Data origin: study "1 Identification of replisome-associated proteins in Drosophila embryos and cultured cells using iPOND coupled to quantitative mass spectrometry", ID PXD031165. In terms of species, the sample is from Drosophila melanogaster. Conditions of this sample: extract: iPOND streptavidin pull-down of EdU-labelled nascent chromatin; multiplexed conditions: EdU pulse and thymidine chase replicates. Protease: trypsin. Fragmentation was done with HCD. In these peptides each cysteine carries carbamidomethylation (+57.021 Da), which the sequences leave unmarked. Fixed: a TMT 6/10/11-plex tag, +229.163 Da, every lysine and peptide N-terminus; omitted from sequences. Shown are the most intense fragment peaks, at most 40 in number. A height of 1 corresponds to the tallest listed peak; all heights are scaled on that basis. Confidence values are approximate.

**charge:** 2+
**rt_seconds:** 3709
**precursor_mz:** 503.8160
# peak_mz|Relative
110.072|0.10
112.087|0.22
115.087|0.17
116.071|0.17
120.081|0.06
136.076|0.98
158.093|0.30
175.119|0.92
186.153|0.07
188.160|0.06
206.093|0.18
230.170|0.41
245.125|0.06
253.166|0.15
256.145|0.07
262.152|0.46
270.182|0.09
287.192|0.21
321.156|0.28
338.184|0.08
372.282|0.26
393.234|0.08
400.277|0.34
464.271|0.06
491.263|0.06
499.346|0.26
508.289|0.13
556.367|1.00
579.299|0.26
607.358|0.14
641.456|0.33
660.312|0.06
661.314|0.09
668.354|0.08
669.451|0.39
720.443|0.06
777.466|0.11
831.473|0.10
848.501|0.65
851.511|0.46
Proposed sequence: GIVGLYR
Reliability: 99%
Mods: only the fixed ones
Formula: C44[13C]4H80N11[15N]O11
Intensity explained: 65%
Bond coverage: 6 of 6
Protein: ADP,ATP carrier protein (sesB, Q26365)
Order taken from the database: none
Fragment ions: 556.367 -> b(4); 136.076 -> imm(Y); 175.119 -> y(1); 230.170 -> whole tag; 669.451 -> b(5); 400.277 -> b(2); 641.456 -> a(5); 158.093 -> y(1)-NH3; 321.156 -> y(2)-NH3; 372.282 -> a(2); 499.346 -> b(3); 112.087 -> imm(R-NH3); 287.192 -> b(1); 607.358 -> y(5); 508.289 -> y(4); 270.182 -> int. IVG; 338.184 -> y(2); 491.263 -> y(4)-NH3; 720.443 -> y(6)